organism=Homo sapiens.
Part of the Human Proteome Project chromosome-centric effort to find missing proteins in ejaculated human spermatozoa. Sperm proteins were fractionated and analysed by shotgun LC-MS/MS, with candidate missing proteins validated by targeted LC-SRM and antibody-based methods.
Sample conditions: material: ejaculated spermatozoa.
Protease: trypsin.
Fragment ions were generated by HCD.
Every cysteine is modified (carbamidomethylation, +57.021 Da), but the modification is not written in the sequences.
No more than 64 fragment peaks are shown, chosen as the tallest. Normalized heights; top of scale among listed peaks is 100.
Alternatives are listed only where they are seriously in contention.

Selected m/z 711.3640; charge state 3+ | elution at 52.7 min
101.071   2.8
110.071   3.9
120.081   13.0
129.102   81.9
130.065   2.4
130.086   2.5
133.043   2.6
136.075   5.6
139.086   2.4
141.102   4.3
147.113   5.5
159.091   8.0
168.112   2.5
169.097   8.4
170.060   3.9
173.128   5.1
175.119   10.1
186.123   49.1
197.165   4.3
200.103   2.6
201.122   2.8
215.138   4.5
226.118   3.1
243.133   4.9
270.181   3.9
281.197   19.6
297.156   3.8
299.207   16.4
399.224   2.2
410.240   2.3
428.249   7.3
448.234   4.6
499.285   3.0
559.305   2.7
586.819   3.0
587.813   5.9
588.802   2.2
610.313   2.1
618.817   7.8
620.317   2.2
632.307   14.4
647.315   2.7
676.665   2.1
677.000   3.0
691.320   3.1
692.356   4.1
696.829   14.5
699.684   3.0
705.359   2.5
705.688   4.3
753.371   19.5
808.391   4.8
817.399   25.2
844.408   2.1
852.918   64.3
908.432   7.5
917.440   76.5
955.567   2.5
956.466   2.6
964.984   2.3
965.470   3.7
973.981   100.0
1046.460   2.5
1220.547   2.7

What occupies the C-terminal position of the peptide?
Arginine (R)

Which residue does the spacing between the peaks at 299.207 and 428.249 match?
A gap of 129.042 fits glutamate (E), residue mass 129.043.

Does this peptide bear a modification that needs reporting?
The answer is no.

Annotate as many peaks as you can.
175.119 -> y1 +R | 448.234 -> y3 +CL | 691.320 -> y5 +NE | 632.307 -> y10^2+ | 696.829 -> y11^2+ +E | 753.371 -> y12^2+ +I | 817.399 -> y13^2+ +Q | 852.918 -> y14^2+ +A | 917.440 -> y15^2+ +E | 973.981 -> y16^2+ +L | 692.356 -> y17^3+ +K | 186.123 -> b2 +GK | 299.207 -> b3 +L | 428.249 -> b4 +E | 499.285 -> b5 +A | 1046.460 -> y8-NH3 | 808.391 -> y13-H2O^2+ | 844.408 -> y14-NH3^2+ | 908.432 -> y15-H2O^2+ | 964.984 -> y16-H2O^2+ | 965.470 -> y16-NH3^2+ | 168.112 -> b2-H2O | 169.097 -> b2-NH3 | 281.197 -> b3-H2O | 141.102 -> b3-H2O^2+ | 410.240 -> b4-H2O | 610.313 -> b6-NH3 | 705.359 -> prec-H2O^3+ | 705.688 -> prec-NH3^3+ | 173.128 -> int. SL-CO | 200.103 -> int. AQ | 201.122 -> int. SL | 215.138 -> int. LE-CO | 243.133 -> int. LE | 101.071 -> imm. Q | 133.043 -> imm. C(cam)

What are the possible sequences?
* GKLEAQIESLSRENECLR - 99%